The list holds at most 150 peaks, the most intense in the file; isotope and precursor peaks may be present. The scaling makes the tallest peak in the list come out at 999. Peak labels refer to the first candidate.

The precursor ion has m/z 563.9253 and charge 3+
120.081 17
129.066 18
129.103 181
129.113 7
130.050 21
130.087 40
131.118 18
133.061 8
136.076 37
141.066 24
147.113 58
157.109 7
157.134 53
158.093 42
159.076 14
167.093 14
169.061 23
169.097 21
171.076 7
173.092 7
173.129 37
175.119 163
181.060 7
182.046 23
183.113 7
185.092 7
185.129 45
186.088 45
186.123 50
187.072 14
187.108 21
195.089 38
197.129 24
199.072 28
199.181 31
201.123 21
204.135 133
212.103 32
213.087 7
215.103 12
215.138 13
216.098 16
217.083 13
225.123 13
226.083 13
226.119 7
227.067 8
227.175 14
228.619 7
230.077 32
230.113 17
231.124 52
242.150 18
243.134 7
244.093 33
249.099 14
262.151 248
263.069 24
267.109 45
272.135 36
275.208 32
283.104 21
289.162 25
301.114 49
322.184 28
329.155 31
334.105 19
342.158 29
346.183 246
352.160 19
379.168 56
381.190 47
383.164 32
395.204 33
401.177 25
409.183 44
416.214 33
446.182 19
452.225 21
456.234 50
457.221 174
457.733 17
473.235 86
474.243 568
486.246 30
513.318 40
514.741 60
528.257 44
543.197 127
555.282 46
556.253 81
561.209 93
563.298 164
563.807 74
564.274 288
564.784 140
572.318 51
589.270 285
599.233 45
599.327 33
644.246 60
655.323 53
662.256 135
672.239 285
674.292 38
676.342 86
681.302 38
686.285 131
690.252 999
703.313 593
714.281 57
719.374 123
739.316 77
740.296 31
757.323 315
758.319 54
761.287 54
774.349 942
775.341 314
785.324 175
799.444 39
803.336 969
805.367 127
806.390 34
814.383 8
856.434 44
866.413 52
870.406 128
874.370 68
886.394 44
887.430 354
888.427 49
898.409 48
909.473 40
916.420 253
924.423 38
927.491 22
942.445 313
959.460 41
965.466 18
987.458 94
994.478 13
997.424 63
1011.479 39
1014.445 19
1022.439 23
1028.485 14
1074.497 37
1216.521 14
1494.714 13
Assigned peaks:
  175.119 y(1) +R
  289.162 y(2) +N
  346.183 y(3) +G
  474.243 y(4) +Q
  589.270 y(5) +D
  703.313 y(6) +N
  352.160 y(6)²⁺
  774.349 y(7) +A
  887.430 y(8) +I
  401.177 b(3) +EDR
  561.209 b(4) +C(cam)
  690.252 b(5) +E
  803.336 b(6) +I
  916.420 b(7) +I
  987.458 b(8) +A
  1216.521 b(10) +ND
  157.109 y(1)-H2O
  158.093 y(1)-NH3
  272.135 y(2)-NH3
  329.155 y(3)-NH3
  456.234 y(4)-H2O
  457.221 y(4)-NH3
  686.285 y(6)-NH3
  757.323 y(7)-NH3
  379.168 y(7)-NH3²⁺
  870.406 y(8)-NH3
  227.067 b(2)-H2O
  383.164 b(3)-H2O
  543.197 b(4)-H2O
  672.239 b(5)-H2O
  785.324 b(6)-H2O
  898.409 b(7)-H2O
  217.083 a(2)
  662.256 a(5)
  775.341 a(6)
  888.427 a(7)
  959.460 a(8)
  157.134 internal-IA-CO
  185.129 internal-IA
  186.088 internal-AN
  199.181 internal-II-CO
  215.138 internal-EI-CO
  216.098 internal-DQ-CO
  225.123 internal-EI-H2O
  227.175 internal-II
  230.077 internal-ND
  243.134 internal-EI
  244.093 internal-DQ
  301.114 internal-AND
  446.182 internal-RC(cam)E
  129.113 imm R
Peptide: EDRC(cam)EIIANDQGNR
Confidence in the match: very strong
Modifications: carbamidomethylation on C4 | Elemental formula: C65H108N24O27S | Mass error: +0.3 ppm | Bond coverage: 11 of 13 | Neutral mass: 1688.754 Da

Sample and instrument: Species sampled: Sordaria macrospora. Sample conditions: material: mycelium; medium: Sordaria Westergaard's medium with 50 nM biotin and 40 mg/L arginine; time: 4 days growth; treatment: biotin boost 10 µM, 30 min; extract: biotin affinity purification (Strep-Tactin). The protease used was trypsin. The instrument in this experiment was Q Exactive HF. These are deconvoluted peaks, so an ion of higher charge, the precursor included, can appear at its 1+ m/z.